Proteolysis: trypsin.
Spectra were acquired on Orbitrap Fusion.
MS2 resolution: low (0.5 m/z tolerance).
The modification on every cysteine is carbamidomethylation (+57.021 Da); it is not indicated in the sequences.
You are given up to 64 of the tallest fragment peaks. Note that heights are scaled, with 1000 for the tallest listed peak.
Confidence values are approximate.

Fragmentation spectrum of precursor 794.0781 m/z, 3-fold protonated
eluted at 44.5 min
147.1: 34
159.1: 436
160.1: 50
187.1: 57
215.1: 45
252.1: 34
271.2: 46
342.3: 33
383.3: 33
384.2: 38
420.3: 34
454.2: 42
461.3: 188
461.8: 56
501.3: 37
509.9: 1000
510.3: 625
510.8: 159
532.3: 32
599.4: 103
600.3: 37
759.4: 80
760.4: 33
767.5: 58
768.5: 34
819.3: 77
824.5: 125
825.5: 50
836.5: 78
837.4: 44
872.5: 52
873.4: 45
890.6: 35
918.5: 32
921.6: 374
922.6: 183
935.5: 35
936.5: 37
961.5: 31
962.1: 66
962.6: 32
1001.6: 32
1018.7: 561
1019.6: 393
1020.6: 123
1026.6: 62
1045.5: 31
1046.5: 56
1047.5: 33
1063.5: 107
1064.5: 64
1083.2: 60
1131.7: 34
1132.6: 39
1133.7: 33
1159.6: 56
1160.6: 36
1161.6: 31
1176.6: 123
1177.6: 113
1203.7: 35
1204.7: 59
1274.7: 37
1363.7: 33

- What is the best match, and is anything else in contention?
  1. VGNVGDYMVQLWPPGPAPNQIK	0.99

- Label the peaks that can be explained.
  * 599.4 = y5
* 767.5 = y7
* 824.5 = y8
* 921.6 = y9
* 461.3 = y9++
* 1018.7 = y10
* 509.9 = y10++
* 1204.7 = y11
* 271.2 = b3
* 836.5 = b8
* 935.5 = b9
* 1063.5 = b10
* 1176.6 = b11
* 1001.6 = y10-NH3
* 918.5 = b9-NH3
* 1045.5 = b10-H2O
* 1159.6 = b11-NH3
* 342.3 = a4
* 159.1 = imm(W)
* 600.3 = y5 isotope
* 768.5 = y7 isotope
* 825.5 = y8 isotope
* 837.4 = b8 isotope
* 922.6 = y9 isotope
* 1019.6 = y10 isotope
* 1064.5 = b10 isotope
* 1160.6 = b11-NH3 isotope
* 1177.6 = b11 isotope

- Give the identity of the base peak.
  The peak at m/z 509.9 is assigned to y10++, which represents the last 10 residues (PPGPAPNQIK), charge 2+.

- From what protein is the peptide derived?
  Uncharacterized protein (Nmar_1081, A9A4J9), residues 46 to 67.

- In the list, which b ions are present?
  b3, b8, b9, b10 and b11.

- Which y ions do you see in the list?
  y5, y7, y8, y9, y10 and y11.